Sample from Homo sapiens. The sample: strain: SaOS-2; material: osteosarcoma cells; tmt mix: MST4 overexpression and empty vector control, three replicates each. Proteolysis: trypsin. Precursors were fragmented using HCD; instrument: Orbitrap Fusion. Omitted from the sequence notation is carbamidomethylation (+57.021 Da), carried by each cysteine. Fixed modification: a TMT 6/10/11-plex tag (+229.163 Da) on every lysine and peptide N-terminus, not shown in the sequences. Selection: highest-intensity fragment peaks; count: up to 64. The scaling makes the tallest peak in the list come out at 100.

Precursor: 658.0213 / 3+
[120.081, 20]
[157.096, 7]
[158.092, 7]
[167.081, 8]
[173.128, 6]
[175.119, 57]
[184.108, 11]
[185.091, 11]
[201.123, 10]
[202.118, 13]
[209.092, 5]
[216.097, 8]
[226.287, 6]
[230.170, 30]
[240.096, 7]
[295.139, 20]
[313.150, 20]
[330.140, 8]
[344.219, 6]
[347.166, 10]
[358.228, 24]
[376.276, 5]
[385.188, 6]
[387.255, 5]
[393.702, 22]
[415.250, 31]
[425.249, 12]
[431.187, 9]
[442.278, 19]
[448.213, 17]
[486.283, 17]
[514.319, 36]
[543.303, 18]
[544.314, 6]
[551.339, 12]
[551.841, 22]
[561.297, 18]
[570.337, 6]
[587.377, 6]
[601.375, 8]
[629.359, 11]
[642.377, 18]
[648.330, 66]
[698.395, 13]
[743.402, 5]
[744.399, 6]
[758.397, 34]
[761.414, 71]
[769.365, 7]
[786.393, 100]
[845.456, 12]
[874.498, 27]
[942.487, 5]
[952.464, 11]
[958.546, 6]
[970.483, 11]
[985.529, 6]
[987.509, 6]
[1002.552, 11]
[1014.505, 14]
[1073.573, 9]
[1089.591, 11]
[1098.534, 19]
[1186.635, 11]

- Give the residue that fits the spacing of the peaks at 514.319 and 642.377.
  The spacing of 128.058 matches glutamine (Q), whose residue mass is 128.059.

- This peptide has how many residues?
  Length: 15 residues.

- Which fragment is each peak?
  m/z 175.119: y(1) +R
m/z 442.278: y(4) +PGL
m/z 570.337: y(5) +Q
m/z 698.395: y(6) +Q
m/z 845.456: y(7) +F
m/z 958.546: y(8) +L
m/z 1073.573: y(9) +D
m/z 415.250: b(2) +NA
m/z 514.319: b(3) +V
m/z 642.377: b(4) +Q
m/z 1014.505: b(7) +QED
m/z 158.092: y(1)-NH3
m/z 425.249: y(4)-NH3
m/z 387.255: a(2)
m/z 120.081: immonium F
m/z 230.170: tag ion

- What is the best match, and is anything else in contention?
  NAVQQEDLFQQPGLR (99%)

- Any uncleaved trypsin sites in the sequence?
  Zero.

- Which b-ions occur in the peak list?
  b2, b3, b4 and b7.

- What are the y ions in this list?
  y1, y4, y5, y6, y7, y8 and y9.